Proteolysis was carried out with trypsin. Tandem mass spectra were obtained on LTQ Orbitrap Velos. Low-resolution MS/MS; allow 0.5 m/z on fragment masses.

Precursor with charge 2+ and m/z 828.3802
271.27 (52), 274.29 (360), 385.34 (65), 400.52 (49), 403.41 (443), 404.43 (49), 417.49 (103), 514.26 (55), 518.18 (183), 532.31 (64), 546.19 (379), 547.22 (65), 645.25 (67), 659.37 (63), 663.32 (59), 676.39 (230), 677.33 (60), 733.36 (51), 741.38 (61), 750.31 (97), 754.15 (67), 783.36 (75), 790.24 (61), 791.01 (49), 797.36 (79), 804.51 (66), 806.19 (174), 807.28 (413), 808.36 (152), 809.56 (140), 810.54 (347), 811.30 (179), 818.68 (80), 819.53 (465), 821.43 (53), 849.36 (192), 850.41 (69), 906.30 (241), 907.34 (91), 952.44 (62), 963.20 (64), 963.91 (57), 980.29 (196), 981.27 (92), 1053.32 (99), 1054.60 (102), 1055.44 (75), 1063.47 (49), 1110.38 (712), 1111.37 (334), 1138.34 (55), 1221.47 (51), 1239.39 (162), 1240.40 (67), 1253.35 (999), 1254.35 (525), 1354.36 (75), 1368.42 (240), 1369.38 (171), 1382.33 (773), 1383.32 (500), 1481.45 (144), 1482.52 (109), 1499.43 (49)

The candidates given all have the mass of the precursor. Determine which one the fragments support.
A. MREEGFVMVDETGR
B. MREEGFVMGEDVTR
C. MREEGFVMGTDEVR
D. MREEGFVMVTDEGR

C, sequence MREEGFVMGTDEVR. Matches (b and y ions) = 15 for A, 15 for B, 20 for C and 15 for D.

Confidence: firm
Annotation:
274.29: y2
403.41: y3
404.43: y3 isotope
518.18: y4
546.19: b4
547.22: b4 isotope
676.39: y6
677.33: y6 isotope
733.36: b6-NH3
750.31: b6
790.24: y7-NH3
807.28: y7
808.36: y7 isotope
819.53: precursor-H2O++
849.36: b7
850.41: b7 isotope
906.30: y8
907.34: y8 isotope
952.44: a8
963.20: b8-NH3
980.29: b8
981.27: b8 isotope
1053.32: y9
1110.38: y10
1111.37: y10 isotope
1138.34: b10
1221.47: y11-H2O
1239.39: y11
1240.40: y11 isotope
1253.35: b11
1254.35: b11 isotope
1354.36: a12
1368.42: y12
1369.38: y12 isotope
1382.33: b12
1383.32: b12 isotope
1481.45: b13
1482.52: b13 isotope